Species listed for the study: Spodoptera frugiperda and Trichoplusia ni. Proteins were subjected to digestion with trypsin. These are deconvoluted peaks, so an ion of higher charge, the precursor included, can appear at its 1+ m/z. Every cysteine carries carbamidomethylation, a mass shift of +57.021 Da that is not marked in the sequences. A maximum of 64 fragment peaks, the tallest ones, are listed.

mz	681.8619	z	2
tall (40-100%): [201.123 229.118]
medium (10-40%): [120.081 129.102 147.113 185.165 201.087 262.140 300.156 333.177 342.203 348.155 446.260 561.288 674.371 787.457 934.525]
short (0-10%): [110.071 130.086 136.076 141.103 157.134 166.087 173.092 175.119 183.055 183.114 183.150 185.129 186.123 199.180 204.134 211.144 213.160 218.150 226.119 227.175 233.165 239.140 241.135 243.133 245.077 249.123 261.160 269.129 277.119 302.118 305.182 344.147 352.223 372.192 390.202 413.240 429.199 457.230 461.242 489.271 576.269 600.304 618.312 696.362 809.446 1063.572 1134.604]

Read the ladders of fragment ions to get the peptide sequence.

The neutral mass of the precursor (m/z 681.8619, 2+) is 1361.709 Da.

For the y series, read from the C-terminus and start from water plus a proton (19.018):
y1 147.113: +128.095 = K
y2 262.140: +115.027 = D
y3 333.177: +71.037 = A
y4 446.260: +113.083 = L/I
y5 561.288: +115.028 = D
y6 674.371: +113.083 = L/I
y7 787.457: +113.086 = L/I
y8 934.525: +147.068 = F
y9 1063.572: +129.047 = E
y10 1134.604: +71.032 = A
MH+ - last y ion: 228.11 = a gap that fits D + L/I, or E + V, or M + P (order open)

b series, read from the N-terminus, starting from a proton (1.007):
b2 229.118: +228.111 = a gap that fits D + L/I, or E + V, or M + P (order open)
b3 300.156: +71.038 = A
b4 429.199: +129.043 = E
b5 576.269: +147.070 = F

Combined: (228.111 Da)AEFLLDLADK. These steps give only the mass of each gap. Any L could be I.

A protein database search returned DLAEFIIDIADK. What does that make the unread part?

DL accounts for the 228.111 gap (calc. 228.111).
Whole peptide: calculated 1361.708 Da, measured 1361.709.

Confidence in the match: near certain, 99%
Fragment matches: 201.123 (a2), 229.118 (b2), 300.156 (b3), 333.177 (y3), 674.371 (y6), 201.087 (internal AE), 120.081 (F immonium), 147.113 (y1), 561.288 (y5), 934.525 (y8), 446.260 (y4), 129.102 (y1-H2O), 787.457 (y7), 262.140 (y2), 348.155 (internal AEF), 342.203 (internal IID), 1134.604 (y10), 233.165 (internal FI-CO), 489.271 (internal FIID), 261.160 (internal FI), 130.086 (y1-NH3), 173.092 (internal AE-CO), 277.119 (internal EF), 576.269 (b5), 390.202 (internal EFI), 199.180 (internal II-CO), 249.123 (internal EF-CO), 429.199 (b4), 185.129 (internal LA), 227.175 (internal II), 1063.572 (y9), 413.240 (internal IDIA), 461.242 (internal LAEF), 157.134 (internal LA-CO), 372.192 (internal EFI-H2O)